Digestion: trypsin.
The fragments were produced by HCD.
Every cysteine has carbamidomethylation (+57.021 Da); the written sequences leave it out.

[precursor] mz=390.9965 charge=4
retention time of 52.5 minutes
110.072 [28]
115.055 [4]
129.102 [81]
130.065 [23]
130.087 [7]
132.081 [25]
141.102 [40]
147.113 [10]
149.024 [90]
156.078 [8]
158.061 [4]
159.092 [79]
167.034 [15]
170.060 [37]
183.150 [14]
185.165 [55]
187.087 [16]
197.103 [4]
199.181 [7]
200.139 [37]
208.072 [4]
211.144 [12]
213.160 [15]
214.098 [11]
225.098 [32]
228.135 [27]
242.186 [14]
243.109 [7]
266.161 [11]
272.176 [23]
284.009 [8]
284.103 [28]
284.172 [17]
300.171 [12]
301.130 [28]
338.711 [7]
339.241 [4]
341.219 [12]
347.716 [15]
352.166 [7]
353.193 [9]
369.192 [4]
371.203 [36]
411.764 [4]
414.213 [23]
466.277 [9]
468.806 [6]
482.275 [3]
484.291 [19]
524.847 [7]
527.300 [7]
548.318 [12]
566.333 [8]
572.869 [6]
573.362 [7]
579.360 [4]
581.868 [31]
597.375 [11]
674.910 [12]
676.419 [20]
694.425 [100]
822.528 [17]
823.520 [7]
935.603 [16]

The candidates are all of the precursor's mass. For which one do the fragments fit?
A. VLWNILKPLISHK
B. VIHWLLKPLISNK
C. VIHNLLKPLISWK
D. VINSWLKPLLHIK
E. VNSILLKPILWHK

Choose A, VLWNILKPLISHK.

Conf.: almost certain
Fragment assignments: 110.072: imm(H), 129.102: y1-H2O+, 130.087: y1-NH3+, 147.113: y1+, 159.092: imm(W), 183.150: internal PL-CO, 185.165: a2+, 197.103: internal SH-CO, 200.139: internal NI-CO, 211.144: internal PL, 213.160: b2+, 225.098: internal SH, 228.135: internal NI, 242.186: internal LK, 266.161: y2-H2O+, 272.176: internal LW-CO, 284.172: y2+, 300.171: internal LW, 301.130: internal WN, 338.711: y6-H2O++, 339.241: internal LKP, 341.219: internal NIL, 347.716: y6++, 353.193: y3-H2O+, 371.203: y3+, 411.764: y7++, 414.213: internal LWN, 466.277: y4-H2O+, 484.291: y4+, 524.847: y9++, 527.300: internal LWNI, 548.318: internal PLISH, 572.869: y10-H2O++, 573.362: y10-NH3++, 579.360: y5-H2O+, 581.868: y10++, 597.375: y5+, 674.910: y11++, 676.419: y6-H2O+, 694.425: y6+, 822.528: y7+, 935.603: y8+